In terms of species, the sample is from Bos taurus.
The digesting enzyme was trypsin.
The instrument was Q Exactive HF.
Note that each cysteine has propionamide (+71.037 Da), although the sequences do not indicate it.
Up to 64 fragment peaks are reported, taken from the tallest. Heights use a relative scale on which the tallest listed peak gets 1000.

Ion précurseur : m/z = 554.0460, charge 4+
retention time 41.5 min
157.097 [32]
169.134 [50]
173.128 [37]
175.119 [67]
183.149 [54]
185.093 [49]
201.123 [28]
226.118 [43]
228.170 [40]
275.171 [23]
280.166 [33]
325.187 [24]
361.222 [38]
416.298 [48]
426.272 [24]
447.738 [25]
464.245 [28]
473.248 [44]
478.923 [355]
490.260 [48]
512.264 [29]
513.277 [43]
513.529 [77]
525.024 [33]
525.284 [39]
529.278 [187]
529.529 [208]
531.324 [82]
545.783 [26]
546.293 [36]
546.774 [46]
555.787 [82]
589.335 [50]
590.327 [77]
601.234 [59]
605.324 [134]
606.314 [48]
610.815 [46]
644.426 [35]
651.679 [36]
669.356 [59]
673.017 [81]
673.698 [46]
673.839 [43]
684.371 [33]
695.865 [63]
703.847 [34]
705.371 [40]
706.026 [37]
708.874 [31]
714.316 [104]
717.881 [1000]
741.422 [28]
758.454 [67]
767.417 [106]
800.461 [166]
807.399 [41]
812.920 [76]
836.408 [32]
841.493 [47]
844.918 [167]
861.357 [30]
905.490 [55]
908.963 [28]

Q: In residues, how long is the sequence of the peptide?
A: 20 residues.

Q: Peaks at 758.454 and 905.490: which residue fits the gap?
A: Between the peaks lies a gap of 147.036, matching methionine (M) with oxidation, for which the residue mass is 147.035.

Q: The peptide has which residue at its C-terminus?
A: Arginine, symbol R.

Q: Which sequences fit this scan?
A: VPSIKPNAGEESVM[Oxidation]NLDKLR (99%)

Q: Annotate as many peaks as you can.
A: 175.119 (y1), 416.298 (y3), 531.324 (y4), 758.454 (y6), 905.490 (y7), 546.293 (y9^2), 610.815 (y10^2), 703.847 (y12^2), 844.918 (y15^2), 908.963 (y16^2), 606.314 (y16^3), 673.017 (y18^3), 705.371 (y19^3), 529.278 (y19^4), 741.422 (y6-NH3), 841.493 (y7-CH4SO), 812.920 (y15-CH4SO^2), 836.408 (y15-NH3^2), 169.134 (a2), 529.529 (y19^4 iso1)
Probable second peptide in the scan: HENYGLM[Oxidation]PLNSTLR (3+, m/z 554.28): 590.327 (y5), 601.234 (b5), 714.316 (b6), 800.461 (y7), 861.357 (b7)